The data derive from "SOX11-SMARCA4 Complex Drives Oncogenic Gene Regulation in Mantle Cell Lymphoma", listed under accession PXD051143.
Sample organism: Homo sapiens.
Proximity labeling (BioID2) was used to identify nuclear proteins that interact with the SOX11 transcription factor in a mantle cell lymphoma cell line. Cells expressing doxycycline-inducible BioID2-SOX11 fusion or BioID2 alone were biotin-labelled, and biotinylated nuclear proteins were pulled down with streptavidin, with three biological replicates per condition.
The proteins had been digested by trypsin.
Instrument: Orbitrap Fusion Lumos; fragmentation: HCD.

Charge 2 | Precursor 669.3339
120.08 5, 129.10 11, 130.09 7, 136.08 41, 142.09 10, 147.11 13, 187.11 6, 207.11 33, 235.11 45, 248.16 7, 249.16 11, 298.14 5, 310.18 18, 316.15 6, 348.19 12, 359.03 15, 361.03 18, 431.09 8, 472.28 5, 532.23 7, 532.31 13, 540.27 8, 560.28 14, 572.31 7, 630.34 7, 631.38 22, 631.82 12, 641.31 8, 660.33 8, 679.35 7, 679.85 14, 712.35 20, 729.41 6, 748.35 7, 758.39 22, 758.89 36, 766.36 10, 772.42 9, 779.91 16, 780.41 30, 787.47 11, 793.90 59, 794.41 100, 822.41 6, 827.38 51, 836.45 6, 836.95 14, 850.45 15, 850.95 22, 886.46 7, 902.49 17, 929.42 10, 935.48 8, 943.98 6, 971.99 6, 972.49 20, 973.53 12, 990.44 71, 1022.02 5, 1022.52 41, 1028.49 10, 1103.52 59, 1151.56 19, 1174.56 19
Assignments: 147.11 [y1] | 310.18 [y2] | 572.31 [y4] | 772.42 [y6] | 935.48 [y7] | 1022.52 [y8] | 1151.56 [y9] | 316.15 [b2] | 766.36 [b6] | 929.42 [b7] | 1028.49 [b8] | 129.10 [y1-H2O] | 130.09 [y1-NH3] | 298.14 [b2-H2O] | 748.35 [b6-H2O] | 660.33 [prec-H2O^2] | 136.08 [immonium Y]
Best match: K(+58.01)ESYSIYVYK (medium, 75%)
Measured neutral mass: 1336.653 Da